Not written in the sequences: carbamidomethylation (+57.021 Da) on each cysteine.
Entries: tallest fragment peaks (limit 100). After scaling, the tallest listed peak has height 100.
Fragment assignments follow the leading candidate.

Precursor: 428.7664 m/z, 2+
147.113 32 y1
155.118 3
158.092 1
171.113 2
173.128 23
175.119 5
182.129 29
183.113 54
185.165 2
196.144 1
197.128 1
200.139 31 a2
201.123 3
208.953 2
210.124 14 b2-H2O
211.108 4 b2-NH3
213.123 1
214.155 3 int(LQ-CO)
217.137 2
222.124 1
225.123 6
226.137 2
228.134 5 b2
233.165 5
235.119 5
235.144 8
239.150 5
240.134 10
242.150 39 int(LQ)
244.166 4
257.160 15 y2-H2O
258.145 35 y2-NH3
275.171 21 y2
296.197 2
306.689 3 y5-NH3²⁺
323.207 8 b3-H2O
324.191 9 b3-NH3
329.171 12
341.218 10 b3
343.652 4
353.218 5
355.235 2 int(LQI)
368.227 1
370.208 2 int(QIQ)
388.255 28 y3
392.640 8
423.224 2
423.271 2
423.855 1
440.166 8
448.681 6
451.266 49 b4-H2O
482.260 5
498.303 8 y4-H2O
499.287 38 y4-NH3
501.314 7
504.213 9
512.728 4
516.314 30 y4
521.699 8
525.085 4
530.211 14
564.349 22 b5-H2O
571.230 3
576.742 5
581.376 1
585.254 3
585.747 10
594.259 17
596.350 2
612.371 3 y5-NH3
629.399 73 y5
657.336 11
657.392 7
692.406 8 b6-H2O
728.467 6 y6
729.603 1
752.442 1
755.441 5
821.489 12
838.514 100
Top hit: QVLQIQK, firm
Modifications: none; Molecular formula: C38H69N11O11; Explained intensity: 52%; Cleavages seen: 6 of 6; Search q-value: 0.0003; Organism: Mus musculus

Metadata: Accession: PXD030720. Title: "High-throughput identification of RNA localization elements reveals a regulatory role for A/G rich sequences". The specimen is from Mus musculus. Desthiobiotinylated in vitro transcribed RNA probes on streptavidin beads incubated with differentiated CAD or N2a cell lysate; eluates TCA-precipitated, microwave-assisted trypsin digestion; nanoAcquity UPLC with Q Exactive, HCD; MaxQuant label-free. Sample details: material: RNA pull-down eluate from differentiated neuronal cell lysate; extract: desthiobiotinylated RNA affinity purification. The digesting enzyme was trypsin. MS/MS acquired on Q Exactive HF. These are deconvoluted peaks, so an ion of higher charge, the precursor included, can appear at its 1+ m/z.